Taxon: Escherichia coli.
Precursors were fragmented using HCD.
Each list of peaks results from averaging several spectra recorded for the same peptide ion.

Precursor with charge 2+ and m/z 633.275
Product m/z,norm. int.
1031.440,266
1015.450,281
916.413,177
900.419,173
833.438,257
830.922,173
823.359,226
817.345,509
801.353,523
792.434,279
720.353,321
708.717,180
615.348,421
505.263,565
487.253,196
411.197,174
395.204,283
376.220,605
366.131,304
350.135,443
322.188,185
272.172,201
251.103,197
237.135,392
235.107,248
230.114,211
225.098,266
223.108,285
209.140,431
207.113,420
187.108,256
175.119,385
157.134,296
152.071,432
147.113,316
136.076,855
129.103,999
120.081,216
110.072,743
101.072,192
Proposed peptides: {"YADVGSFDYG(+15.99)R": 0.99}
Mods: oxidation on G10 | Elemental formula: C56H76N14O20 | Calculated mass: 1264.5360 Da | Organism: Escherichia coli
Peak identities: Imm-F (120.081) | Imm-Y (136.076) | y_1+ (175.119) | a_2+ (207.113) | b_2+ (235.107) | b_3+ (350.135) | y_3+ (411.197) | y_7+ (817.345) | y_8+ (916.413) | y_9+ (1031.440)